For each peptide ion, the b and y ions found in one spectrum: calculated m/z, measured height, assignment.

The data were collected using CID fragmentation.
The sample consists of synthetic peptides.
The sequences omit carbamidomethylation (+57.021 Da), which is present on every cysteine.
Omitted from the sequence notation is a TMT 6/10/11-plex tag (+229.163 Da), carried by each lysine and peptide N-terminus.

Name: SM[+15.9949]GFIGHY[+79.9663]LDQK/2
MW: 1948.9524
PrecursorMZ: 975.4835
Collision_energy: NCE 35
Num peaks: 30
317.202 6 b1+
376.276 74 y1+
464.238 13 b2+
504.334 100 y2+
521.259 4 b3+
556.771 4 y6++
585.281 17 y7++
609.764 2 b8++
619.361 24 y3+
641.823 5 y8++
666.306 3 b9++
668.328 29 b4+
715.358 11 y9++
723.820 11 b10++
732.445 21 y4+
743.868 17 y10++
781.412 37 b5+
787.849 29 b11++
817.386 25 y11++
838.433 21 b6+
1112.534 29 y6+
1169.555 50 y7+
1218.522 17 b8+
1282.639 27 y8+
1331.606 17 b9+
1429.708 12 y9+
1446.633 77 b10+
1486.729 13 y10+
1574.691 31 b11+
1633.765 5 y11+

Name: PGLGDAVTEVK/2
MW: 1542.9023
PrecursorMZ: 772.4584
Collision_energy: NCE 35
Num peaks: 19
376.276 26 y1+
384.244 11 b2+
475.344 30 y2+
497.328 18 b3+
554.350 7 b4+
604.387 9 y3+
669.377 100 b5+
705.434 29 y4+
740.414 28 b6+
804.503 11 y5+
839.482 20 b7+
875.540 82 y6+
940.530 7 b8+
990.567 8 y7+
1047.588 28 y8+
1069.573 26 b9+
1160.672 5 y9+
1168.641 19 b10+
1217.694 5 y10+

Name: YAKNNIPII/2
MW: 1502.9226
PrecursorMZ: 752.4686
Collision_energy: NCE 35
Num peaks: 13
342.239 5 y3+
393.234 2 b1+
464.271 1 b2+
468.289 1 b4++
525.311 38 b5++
581.853 100 b6++
630.379 8 b7++
686.921 48 b8++
821.529 1 b3+
1040.667 2 y7+
1049.614 5 b5+
1111.704 2 y8+
1162.698 28 b6+

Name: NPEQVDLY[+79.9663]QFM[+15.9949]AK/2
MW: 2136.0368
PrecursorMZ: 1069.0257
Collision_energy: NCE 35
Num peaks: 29
344.213 42 b1+
376.276 36 y1+
441.266 3 b2+
447.313 31 y2+
556.756 1 y6++
570.308 32 b3+
594.348 6 y3+
670.812 5 y8++
698.367 38 b4+
741.417 10 y4+
784.375 3 y10++
797.435 59 b5+
848.896 4 y11++
869.475 9 y5+
897.423 17 y12++
912.462 100 b6+
1025.547 34 b7+
1112.505 14 y6+
1225.589 50 y7+
1268.576 15 b8+
1340.616 50 y8+
1396.635 9 b9+
1439.684 18 y9+
1543.703 11 b10+
1567.743 3 y10+
1690.739 7 b11+
1696.786 5 y11+
1761.776 17 b12+
1793.838 38 y12+